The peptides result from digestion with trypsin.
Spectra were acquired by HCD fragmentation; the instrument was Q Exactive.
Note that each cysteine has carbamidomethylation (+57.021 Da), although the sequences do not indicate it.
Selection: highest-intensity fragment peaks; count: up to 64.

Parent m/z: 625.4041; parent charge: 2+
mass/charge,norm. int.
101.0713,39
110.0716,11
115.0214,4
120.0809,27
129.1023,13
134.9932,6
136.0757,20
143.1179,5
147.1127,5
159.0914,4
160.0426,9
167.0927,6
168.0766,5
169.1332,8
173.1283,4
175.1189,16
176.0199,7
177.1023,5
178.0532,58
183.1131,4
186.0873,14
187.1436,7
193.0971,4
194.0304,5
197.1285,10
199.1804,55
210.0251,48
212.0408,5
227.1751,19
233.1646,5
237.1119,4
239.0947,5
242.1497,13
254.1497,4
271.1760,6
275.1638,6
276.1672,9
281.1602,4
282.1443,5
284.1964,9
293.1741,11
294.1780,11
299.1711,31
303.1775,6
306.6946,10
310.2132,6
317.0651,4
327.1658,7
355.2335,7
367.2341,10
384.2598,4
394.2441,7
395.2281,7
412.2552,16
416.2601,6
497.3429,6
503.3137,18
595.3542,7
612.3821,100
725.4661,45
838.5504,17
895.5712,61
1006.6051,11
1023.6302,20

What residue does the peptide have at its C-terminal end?
Arginine, R.

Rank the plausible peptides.
LLQGIIPVIQR (very strong)

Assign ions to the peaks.
y1 = 175.1189; y2 = 303.1775; y3 = 416.2601; y5 = 612.3821; y5²⁺ = 306.6946; y6 = 725.4661; y7 = 838.5504; y8 = 895.5712; y9 = 1023.6302; b2 = 227.1751; b3 = 355.2335; b4 = 412.2552; y5-NH3 = 595.3542; y9-NH3 = 1006.6051; b4-H2O = 394.2441; b4-NH3 = 395.2281; a2 = 199.1804; a4 = 384.2598; internal-PV-CO = 169.1332; internal-QG = 186.0873; internal-PV = 197.1285; internal-LQ = 242.1497; internal-GII = 284.1964; internal-LQG = 299.1711; internal-IPV = 310.2132; immonium Q = 101.0713

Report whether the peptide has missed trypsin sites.
Count: 0.

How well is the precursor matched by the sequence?
Calculated m/z: 625.4032; error: +1.5 ppm.